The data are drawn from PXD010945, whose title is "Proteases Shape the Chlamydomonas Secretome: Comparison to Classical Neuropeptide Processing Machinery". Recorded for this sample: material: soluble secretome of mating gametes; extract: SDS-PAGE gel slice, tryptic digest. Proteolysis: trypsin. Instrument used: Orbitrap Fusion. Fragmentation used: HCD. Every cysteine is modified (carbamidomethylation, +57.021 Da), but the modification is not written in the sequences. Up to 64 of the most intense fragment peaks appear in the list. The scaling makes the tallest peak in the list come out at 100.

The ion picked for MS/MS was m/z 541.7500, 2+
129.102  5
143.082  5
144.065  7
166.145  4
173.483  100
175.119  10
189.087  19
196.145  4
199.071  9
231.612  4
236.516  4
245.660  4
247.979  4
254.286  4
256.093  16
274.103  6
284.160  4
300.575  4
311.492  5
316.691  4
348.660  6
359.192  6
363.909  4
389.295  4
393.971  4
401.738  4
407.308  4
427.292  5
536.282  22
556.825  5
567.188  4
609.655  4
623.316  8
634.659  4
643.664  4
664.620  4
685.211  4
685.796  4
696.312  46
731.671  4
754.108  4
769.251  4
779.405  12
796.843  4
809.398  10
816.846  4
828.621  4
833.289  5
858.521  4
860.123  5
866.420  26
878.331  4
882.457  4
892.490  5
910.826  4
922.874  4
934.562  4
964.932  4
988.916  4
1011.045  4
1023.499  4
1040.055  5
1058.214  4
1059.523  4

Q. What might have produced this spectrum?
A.
1. DTGLCFVDR	near certain

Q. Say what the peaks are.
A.
- 175.119: y1
- 536.282: y4
- 696.312: y5
- 348.660: y5^2
- 809.398: y6
- 866.420: y7
- 274.103: b3
- 199.071: b2-H2O
- 256.093: b3-H2O
- 189.087: a2

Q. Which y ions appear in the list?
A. y1, y4, y5, y6 and y7.

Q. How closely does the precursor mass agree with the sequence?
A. The calculated m/z comes out at 541.7504, for an error of -0.7 ppm.